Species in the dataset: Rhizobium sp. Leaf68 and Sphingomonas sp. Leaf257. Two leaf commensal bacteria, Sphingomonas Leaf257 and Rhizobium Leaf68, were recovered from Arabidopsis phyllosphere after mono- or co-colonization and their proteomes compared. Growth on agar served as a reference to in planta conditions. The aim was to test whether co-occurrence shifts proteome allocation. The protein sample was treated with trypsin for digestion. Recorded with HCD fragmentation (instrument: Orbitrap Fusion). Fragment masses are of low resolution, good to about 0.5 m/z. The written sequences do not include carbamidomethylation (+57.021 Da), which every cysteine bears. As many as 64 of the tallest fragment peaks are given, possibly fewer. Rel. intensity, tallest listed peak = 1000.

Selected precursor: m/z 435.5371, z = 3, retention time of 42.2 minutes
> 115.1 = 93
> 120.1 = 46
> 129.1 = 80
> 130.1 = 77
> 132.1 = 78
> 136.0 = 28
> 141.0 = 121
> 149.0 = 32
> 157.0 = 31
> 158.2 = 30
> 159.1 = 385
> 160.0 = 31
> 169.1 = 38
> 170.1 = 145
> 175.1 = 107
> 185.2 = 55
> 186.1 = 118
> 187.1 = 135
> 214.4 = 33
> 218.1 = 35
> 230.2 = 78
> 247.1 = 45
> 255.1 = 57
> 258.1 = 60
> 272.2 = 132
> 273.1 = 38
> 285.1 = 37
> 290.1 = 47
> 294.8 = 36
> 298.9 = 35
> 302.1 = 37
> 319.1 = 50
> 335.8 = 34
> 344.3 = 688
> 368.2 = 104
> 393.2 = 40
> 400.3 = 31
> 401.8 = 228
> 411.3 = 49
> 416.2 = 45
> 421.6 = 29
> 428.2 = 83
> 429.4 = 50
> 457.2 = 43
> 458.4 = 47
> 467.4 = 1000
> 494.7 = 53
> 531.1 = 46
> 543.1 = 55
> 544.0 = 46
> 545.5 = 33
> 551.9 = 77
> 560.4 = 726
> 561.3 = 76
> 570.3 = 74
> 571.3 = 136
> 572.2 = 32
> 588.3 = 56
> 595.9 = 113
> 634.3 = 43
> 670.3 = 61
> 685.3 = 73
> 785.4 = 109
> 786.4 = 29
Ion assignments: b2 115.1 | imm W 159.1 | y1 175.1 | b3 186.1 | y2-NH3 255.1 | y2 272.2 | y5(2+) 344.3 | y6(2+) 401.8 | y3 428.2 | y7(2+) 467.4 | y8(2+) 560.4 | y4-H2O 570.3 | y4-NH3 571.3 | y4-NH3 M+1 572.2 | y4 588.3 | y9(2+) 595.9 | y6-NH3 785.4 | y6-NH3 M+1 786.4
Peptide call: GGAWMDVCRPR 0.99
Elemental formula: C54H85N19O15S2; Calculated mass: 1303.5914 Da; Matched intensity: 63%; Backbone bonds with an ion: 9 of 10; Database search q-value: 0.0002; Neutral mass: 1303.589 Da